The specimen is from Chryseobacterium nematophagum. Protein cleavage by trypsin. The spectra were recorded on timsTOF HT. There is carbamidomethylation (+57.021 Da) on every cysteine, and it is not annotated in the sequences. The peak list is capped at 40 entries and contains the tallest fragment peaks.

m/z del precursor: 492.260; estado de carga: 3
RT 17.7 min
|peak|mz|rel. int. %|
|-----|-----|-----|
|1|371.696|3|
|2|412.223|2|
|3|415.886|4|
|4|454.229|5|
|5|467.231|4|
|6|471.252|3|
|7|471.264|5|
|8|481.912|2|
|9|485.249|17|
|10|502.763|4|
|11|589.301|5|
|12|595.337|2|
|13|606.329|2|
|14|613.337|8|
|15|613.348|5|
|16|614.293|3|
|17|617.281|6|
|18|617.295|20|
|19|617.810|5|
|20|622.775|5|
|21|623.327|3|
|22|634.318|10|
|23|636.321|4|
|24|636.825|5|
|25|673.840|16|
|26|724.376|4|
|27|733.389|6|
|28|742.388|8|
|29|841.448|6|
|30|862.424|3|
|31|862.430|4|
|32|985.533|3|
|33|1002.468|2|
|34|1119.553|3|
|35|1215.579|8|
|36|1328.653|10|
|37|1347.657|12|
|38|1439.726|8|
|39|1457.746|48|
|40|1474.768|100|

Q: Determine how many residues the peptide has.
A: 13 amino acid residues.

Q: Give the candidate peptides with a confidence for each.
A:
1) KINDYVEKGSHGK 99%

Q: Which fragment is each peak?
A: 371.696 (y7^2), 412.223 (y8-H2O^2), 454.229 (b4-NH3), 467.231 (y5-H2O), 471.252 (b4), 485.249 (y5), 502.763 (y9^2), 595.337 (y6-H2O), 613.337 (y6), 617.295 (y11^2), 634.318 (b5), 636.321 (b11^2), 636.825 (b11^2 iso1), 673.840 (y12^2), 724.376 (y7-H2O), 733.389 (b6), 742.388 (y7), 841.448 (y8), 862.430 (b7), 1119.553 (y10), 1215.579 (y11-H2O), 1328.653 (b12), 1474.768 (precursor)

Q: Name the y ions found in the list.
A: y5, y6, y7, y8, y9, y10, y11 and y12.

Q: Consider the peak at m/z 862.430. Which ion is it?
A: You are looking at b7 at m/z 862.430, which corresponds to the first 7 residues (KINDYVE), charge 1+.

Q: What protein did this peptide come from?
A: Alpha-1-antiproteinase (SERPINA1, P34955, Bos taurus), residues 178 to 190.

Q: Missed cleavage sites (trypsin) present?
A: 2, located after K1 and K8.